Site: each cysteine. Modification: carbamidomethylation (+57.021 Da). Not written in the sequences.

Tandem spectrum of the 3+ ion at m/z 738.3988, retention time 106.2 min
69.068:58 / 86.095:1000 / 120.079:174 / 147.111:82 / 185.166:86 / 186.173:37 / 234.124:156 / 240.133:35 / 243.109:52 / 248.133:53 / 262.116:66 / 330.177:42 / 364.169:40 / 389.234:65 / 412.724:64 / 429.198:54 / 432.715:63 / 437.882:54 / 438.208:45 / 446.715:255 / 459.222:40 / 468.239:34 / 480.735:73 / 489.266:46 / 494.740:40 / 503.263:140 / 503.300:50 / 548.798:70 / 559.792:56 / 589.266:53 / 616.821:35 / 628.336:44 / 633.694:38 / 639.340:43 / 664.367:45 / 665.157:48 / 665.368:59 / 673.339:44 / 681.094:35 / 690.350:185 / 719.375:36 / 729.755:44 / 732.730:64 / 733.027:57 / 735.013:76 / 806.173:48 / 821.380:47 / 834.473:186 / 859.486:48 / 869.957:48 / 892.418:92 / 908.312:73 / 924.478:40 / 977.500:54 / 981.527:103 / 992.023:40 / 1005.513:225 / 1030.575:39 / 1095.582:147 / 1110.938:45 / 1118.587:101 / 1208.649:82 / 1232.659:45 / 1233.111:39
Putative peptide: GDGVHLNQALINFGLQFLEK (0.90)
Formula: C101H157N27O29
Precursor mass error: +4.7 ppm
Explained intensity: 64%
Cleavages seen: 9 of 19
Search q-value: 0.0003
Order taken from the database: G1-Q8, G14-L15, Q16-F17, L18-E19
Peak assignments: [(86.095, "imm(L/I)"), (446.715, "b9++"), (1005.513, "b10"), (834.473, "y7"), (690.350, "b13++"), (120.079, "imm(F)"), (234.124, "internal-NF-CO"), (1095.582, "y9"), (503.263, "b10++"), (981.527, "y8"), (1118.587, "b11"), (892.418, "b9"), (147.111, "y1"), (1208.649, "y10"), (262.116, "internal-NF"), (389.234, "y3"), (732.730, "p-NH3+++"), (559.792, "b11++"), (243.109, "internal-NQ"), (821.380, "b8"), (438.208, "b9-NH3++"), (1232.659, "b12"), (664.367, "y5"), (494.740, "b10-NH3++"), (616.821, "b12++")]

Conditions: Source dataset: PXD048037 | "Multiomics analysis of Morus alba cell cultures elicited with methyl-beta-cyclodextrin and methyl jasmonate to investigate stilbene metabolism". Origin (species): Morus alba. Sample details: material: suspension culture cells; extract: total protein, phenol extraction, tryptic digest; treatment: control (unelicited); time: 72 h. Proteins were digested with trypsin. Instrument: 6550 iFunnel Q-TOF LC/MS; fragmentation: CID.